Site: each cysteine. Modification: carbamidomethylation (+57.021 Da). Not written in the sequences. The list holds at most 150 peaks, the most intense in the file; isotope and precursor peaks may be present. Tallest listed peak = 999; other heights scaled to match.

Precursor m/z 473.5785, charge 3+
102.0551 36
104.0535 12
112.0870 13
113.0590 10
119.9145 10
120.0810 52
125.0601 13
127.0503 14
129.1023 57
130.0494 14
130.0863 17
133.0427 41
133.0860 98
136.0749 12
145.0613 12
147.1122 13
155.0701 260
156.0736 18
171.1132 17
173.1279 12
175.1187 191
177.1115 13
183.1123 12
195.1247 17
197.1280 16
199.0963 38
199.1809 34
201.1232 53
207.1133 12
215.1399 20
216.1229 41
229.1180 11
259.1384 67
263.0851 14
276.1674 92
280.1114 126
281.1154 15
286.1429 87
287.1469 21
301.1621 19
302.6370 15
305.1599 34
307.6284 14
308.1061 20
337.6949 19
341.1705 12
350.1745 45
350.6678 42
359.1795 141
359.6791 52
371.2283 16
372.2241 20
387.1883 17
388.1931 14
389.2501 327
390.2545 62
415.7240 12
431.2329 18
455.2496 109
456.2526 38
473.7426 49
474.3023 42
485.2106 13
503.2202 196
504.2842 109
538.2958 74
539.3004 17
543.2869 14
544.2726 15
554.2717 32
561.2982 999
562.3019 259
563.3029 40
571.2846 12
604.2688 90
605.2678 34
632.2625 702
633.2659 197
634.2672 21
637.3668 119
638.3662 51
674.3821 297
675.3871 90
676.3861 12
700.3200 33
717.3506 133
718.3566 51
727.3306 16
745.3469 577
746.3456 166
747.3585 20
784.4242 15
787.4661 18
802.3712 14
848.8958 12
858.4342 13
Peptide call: GSRSDELLGDLTR (99%)
PTMs: none; Chemical formula: C57H99N19O23; Precursor mass error: -1.7 ppm; Explained intensity: 69%; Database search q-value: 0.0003; Observed mass: 1417.714 Da; Order not shown by the fragments: G1-S2, S4-D5, G9-D10
Fragment matches: 175.1187 y(1); 276.1674 y(2); 389.2501 y(3); 561.2982 y(5); 674.3821 y(6); 337.6949 y(6)++; 787.4661 y(7); 145.0613 b(2); 301.1621 b(3); 503.2202 b(5); 632.2625 b(6); 745.3469 b(7); 858.4342 b(8); 259.1384 y(2)-NH3; 372.2241 y(3)-NH3; 543.2869 y(5)-H2O; 544.2726 y(5)-NH3; 127.0503 b(2)-H2O; 485.2106 b(5)-H2O; 307.6284 b(6)-H2O++; 727.3306 b(7)-H2O; 604.2688 a(6); 717.3506 a(7); 171.1132 internal LG; 197.1280 internal LT-H2O; 201.1232 internal DL-CO; 215.1399 internal LT; 229.1180 internal DL; 387.1883 internal GDLT; 102.0551 imm. E; 112.0870 imm. R-NH3; 390.2545 y(3) 13C; 562.3019 y(5) 13C; 563.3029 y(5) 13C2; 605.2678 a(6) 13C; 633.2659 b(6) 13C; 634.2672 b(6) 13C2; 675.3871 y(6) 13C; 676.3861 y(6) 13C2; 718.3566 a(7) 13C; 746.3456 b(7) 13C

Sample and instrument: Organism(s): Mus musculus. Proteins were digested with trypsin. The spectra were recorded on Q Exactive.